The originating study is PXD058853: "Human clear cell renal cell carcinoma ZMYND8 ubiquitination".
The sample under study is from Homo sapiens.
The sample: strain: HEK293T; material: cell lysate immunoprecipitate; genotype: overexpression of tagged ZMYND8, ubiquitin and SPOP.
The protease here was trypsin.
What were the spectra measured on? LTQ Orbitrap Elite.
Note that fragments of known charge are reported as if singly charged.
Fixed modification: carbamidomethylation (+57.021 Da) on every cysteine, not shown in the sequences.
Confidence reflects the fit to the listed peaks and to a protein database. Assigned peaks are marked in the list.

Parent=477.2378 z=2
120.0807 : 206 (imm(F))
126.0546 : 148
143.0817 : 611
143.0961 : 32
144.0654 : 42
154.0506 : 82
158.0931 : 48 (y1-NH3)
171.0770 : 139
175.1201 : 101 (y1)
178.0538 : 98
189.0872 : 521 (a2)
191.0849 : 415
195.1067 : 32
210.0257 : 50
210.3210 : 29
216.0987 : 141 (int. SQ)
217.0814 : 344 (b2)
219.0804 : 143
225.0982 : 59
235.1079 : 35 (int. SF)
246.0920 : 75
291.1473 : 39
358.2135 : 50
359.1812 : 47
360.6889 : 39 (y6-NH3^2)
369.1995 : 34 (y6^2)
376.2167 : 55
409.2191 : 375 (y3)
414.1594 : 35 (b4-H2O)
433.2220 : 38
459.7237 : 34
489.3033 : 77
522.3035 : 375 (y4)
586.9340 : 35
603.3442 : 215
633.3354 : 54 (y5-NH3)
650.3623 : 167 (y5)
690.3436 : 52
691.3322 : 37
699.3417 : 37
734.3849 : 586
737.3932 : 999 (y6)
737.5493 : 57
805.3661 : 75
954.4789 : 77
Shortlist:
  SESQLSFR [almost certain, 99%]
PTMs: none
Molecular formula: C40H64N12O15
Calculated monoisotopic mass: 952.4614 Da
Error: -0.4 ppm
Share of listed intensity explained: 50%
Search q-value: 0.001
Protein: RNA-binding protein 14 (RBM14, Q96PK6)
Taxon: Homo sapiens
Measured neutral mass: 952.461 Da
Peptide ends: one end was not made by the enzyme
Order not fixed by the main ion series: S1-E2, S6-F7